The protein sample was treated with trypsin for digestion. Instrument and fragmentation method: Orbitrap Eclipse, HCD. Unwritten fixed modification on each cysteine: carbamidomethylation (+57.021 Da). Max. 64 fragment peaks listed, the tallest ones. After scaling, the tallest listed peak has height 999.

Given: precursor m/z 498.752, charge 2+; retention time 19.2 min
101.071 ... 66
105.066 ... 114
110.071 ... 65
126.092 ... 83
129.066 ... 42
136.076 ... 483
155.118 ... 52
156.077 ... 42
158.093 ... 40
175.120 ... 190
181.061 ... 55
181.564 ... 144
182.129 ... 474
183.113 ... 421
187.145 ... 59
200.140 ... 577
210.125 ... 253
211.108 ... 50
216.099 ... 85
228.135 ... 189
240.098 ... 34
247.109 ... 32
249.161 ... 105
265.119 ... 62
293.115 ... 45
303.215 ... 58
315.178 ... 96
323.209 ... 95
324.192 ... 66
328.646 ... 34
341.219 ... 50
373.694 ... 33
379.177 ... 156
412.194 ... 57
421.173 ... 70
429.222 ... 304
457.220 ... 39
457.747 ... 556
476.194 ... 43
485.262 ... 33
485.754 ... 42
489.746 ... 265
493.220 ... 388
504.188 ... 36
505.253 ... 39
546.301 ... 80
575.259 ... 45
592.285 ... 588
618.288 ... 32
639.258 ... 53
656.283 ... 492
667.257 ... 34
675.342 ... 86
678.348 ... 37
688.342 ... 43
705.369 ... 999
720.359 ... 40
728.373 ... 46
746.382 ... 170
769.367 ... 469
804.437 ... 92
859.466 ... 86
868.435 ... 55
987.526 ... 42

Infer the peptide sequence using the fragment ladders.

Precursor m/z 498.752 at 2+ works out to 995.489 Da neutral mass.

The y ions, taken from the C-terminus, build up from water plus a proton (19.018):
y1 175.120: +156.102 = R
y3 379.177: +204.057 = a gap consistent with G + M(+15.99)
y4 493.220: +114.043 = N
y5 656.283: +163.063 = Y
y6 769.367: +113.084 = L/I
y7 868.435: +99.068 = V
Subtract the last y ion from the whole peptide (MH+): 128.06 = Q

For the b series, read from the N-terminus and start from a proton (1.007):
b2 228.135: +227.128 = a gap consistent with A + R, or L/I + N, or Q + V
b3 341.219: +113.084 = L/I
b(n) 675.342: +334.123 = a stretch that the mass alone does not identify
MH+ less water exceeds the last b ion by 303.14, corresponding to a gap consistent with M(+15.99) + R

From b 675.342, y 379.177 and the neutral mass: 57.01 = G
From b 675.342, y 175.120 and the neutral mass: 147.04 = M(+15.99)

The spectrum matches QVLYNGM[Oxidation]R, whose calculated mass is 995.486 Da. The mass differences alone cannot distinguish L from I.

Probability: 99%
Peak labels: 175.12 [y(1)], 379.18 [y(3)], 493.22 [y(4)], 656.28 [y(5)], 328.65 [y(5)++], 769.37 [y(6)], 868.44 [y(7)], 228.14 [b(2)], 341.22 [b(3)], 675.34 [b(6)], 158.09 [y(1)-NH3], 315.18 [y(3)-CH4SO], 429.22 [y(4)-CH4SO], 476.19 [y(4)-NH3], 592.29 [y(5)-CH4SO], 639.26 [y(5)-NH3], 705.37 [y(6)-CH4SO], 804.44 [y(7)-CH4SO], 210.13 [b(2)-H2O], 211.11 [b(2)-NH3], 323.21 [b(3)-H2O], 324.19 [b(3)-NH3], 101.07 [a(1)], 200.14 [a(2)], 489.75 [precursor-H2O++], 136.08 [imm Y]